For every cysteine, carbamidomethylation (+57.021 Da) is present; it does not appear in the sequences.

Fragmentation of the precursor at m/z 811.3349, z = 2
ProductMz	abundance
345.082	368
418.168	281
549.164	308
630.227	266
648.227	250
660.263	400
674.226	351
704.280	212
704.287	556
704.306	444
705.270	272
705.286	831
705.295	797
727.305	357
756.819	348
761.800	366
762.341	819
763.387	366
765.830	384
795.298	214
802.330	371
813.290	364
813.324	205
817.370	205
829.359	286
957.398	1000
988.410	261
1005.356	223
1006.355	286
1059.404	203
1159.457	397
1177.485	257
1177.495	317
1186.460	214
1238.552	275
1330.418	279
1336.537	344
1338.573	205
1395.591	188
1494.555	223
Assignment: VDACSDQDNVY(ph)KK
Chance of being right: 0.90
Calculated monoisotopic mass: 1620.6491 Da
Error: +3.8 ppm
Share of listed intensity explained: 39%
Backbone bonds with an ion: 5 of 12
Taxon: Homo sapiens
Order taken from the database: C4-D6, Q7-N9, V10-K13
Peak assignments: [(630.23, "b6-H2O"), (648.23, "b6"), (660.26, "y10-NH3²⁺"), (704.29, "y11²⁺"), (761.80, "y12²⁺"), (762.34, "prec-H3PO4²⁺"), (802.33, "prec-H2O²⁺"), (829.36, "y6-NH3"), (957.40, "y7-NH3"), (1005.36, "b9"), (1159.46, "y9-NH3"), (1330.42, "b11-NH3"), (1336.54, "y10")]

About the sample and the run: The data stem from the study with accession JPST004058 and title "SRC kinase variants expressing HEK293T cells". Organism of origin: Homo sapiens. Conditions of this sample: strain: HEK293T; material: cell lysate; extract: TiO2 phosphopeptide enrichment. Enzyme used for proteolysis: trypsin.